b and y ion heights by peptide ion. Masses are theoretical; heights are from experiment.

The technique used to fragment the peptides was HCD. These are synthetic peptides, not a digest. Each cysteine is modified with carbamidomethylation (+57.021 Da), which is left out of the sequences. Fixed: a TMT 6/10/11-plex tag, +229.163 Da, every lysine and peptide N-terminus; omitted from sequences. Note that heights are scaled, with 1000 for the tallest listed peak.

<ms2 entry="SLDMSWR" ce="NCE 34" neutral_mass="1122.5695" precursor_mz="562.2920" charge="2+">
<x>175.119 317.202 361.198 430.286 448.230 545.313 579.271 676.354 694.298 763.386 807.382 949.465</x>
<RelativeIntensity>440 110 40 70 30 1000 1000 200 60 440 60 90</RelativeIntensity>
<label>"y1" "b1" "y2" "b2" "y3" "b3" "y4" "b4" "y5" "b5" "y6" "b6"</label>
</ms2>

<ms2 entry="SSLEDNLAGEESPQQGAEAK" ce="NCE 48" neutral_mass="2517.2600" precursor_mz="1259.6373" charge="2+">
<x>317.202 376.276 404.234 447.313 517.318 576.355 646.361 647.393 704.414 761.388 832.473 875.431 960.531 988.515 1057.584 1059.552 1116.573 1245.616 1461.691</x>
<RelativeIntensity>730 360 1000 430 400 140 350 110 130 960 30 510 140 110 40 50 40 30 10</RelativeIntensity>
<label>"b1" "y1" "b2" "y2" "b3" "y3" "b4" "y4" "y5" "b5" "y6" "b6" "y7" "b7" "y8" "b8" "b9" "b10" "b12"</label>
</ms2>

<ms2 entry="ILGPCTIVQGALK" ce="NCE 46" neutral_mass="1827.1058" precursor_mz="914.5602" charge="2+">
<x>343.254 376.276 456.338 489.360 513.360 560.397 610.413 617.418 745.477 770.443 844.545 871.491 984.575 1083.643</x>
<RelativeIntensity>1000 420 430 190 320 90 10 200 90 120 100 160 60 20</RelativeIntensity>
<label>"b1" "y1" "b2" "y2" "b3" "y3" "b4" "y4" "y5" "b5" "y6" "b6" "b7" "b8"</label>
</ms2>

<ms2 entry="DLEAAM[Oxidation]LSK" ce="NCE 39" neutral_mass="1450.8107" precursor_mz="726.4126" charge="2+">
<x>345.197 376.276 458.281 463.308 576.392 587.324 658.361 723.427 729.398 794.464 865.501 876.433 989.518 994.544</x>
<RelativeIntensity>1000 460 370 480 320 890 600 20 600 30 30 60 20 30</RelativeIntensity>
<label>"b1" "y1" "b2" "y2" "y3" "b3" "b4" "y4" "b5" "y5" "y6" "b6" "b7" "y7"</label>
</ms2>

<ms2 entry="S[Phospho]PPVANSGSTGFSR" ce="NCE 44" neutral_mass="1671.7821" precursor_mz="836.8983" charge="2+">
<x>175.119 262.151 397.169 409.219 466.241 494.221 567.289 638.818 654.321 690.343 711.342 761.380 798.374 912.417 983.454 1082.522 1179.575 1276.628</x>
<RelativeIntensity>1000 110 650 100 230 30 180 70 80 60 140 30 160 180 280 90 320 360</RelativeIntensity>
<label>"y1" "y2" "b1" "y3" "y4" "b2" "y5" "y13^2+" "y6" "b4" "y7" "b5" "y8" "y9" "y10" "y11" "y12" "y13"</label>
</ms2>

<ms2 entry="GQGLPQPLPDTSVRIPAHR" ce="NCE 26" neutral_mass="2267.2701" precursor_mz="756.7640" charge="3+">
<x>175.119 472.272 518.804 585.356 729.912 810.467 842.468 1020.604 1047.587 1232.684</x>
<RelativeIntensity>833 333 1000 1000 167 667 500 333 333 500</RelativeIntensity>
<label>"y1" "b3" "y9^2+" "b4" "y13^2+" "b6" "y15^2+" "b8" "b18^2+" "b10"</label>
</ms2>